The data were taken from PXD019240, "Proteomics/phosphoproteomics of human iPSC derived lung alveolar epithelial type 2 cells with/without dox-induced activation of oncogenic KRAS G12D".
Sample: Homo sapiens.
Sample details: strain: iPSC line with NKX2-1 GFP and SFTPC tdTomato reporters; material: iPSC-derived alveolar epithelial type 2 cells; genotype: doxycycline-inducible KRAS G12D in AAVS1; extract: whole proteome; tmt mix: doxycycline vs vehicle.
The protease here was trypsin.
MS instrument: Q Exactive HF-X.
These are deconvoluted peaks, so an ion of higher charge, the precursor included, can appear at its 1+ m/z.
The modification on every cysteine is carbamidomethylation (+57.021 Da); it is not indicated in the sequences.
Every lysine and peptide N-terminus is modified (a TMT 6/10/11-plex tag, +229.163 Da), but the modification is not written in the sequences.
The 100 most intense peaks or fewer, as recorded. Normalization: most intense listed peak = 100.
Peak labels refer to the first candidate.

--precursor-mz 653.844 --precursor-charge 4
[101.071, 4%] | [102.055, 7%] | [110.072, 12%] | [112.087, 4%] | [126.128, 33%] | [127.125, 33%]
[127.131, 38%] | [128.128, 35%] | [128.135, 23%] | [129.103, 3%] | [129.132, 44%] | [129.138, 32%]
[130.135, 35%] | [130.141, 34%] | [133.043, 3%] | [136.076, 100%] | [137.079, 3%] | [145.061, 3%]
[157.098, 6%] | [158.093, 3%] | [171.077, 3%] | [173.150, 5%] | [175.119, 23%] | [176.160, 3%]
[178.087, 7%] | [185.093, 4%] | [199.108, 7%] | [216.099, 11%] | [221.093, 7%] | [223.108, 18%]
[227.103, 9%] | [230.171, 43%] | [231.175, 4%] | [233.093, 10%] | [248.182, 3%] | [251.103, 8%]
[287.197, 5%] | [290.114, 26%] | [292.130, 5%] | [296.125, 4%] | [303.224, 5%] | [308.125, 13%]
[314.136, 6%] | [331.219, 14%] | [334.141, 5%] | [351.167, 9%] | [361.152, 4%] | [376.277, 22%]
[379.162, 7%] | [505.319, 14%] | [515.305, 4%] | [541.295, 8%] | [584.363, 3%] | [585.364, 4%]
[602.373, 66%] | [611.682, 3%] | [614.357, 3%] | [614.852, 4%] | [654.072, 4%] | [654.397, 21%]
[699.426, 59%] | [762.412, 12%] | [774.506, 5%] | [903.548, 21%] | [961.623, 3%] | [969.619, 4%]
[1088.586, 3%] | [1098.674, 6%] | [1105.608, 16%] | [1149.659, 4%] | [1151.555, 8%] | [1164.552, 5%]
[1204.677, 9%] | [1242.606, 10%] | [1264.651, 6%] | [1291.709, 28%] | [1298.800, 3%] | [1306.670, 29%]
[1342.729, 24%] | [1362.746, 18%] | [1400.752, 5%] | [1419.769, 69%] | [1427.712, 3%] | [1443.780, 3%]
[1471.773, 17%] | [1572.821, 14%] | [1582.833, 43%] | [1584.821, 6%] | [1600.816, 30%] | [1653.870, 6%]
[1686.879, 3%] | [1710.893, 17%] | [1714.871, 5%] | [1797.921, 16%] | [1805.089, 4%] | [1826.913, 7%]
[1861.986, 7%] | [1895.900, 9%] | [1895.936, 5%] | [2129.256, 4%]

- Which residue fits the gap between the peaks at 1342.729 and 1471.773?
  The interval measures 129.044 and matches glutamate (E), residue mass 129.043.

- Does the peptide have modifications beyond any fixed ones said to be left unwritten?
  No.

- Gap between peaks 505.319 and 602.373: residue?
  Delta = 97.054; match: proline (P) (residue mass 97.053).

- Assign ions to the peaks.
  102.055	E immonium
126.128	reporter
127.125	reporter
127.131	reporter
128.128	reporter
128.135	reporter
129.132	reporter
129.138	reporter
130.135	reporter
130.141	reporter
230.171	tag ion
231.175	tag ion 13C
296.125	internal PES-H2O
303.224	a1
314.136	internal PES
331.219	b1
376.277	y1
505.319	y2
515.305	b3
584.363	y3-H2O
602.373	y3
614.357	b7++
699.426	y4
969.619	b5
1342.729	b8
1443.780	a9
1471.773	b9
1572.821	a10
1600.816	b10
1826.913	b12
1895.936	b13-H2O

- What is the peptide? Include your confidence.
  TPSPKEEDEEPESPPEK
Confidence in the match: very strong, 99%
Not ruled out: none

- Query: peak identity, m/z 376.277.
  The ion observed at m/z 376.277 is y1. It represents the last residue (K), charge 1+.

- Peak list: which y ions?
  y1, y2, y3 and y4.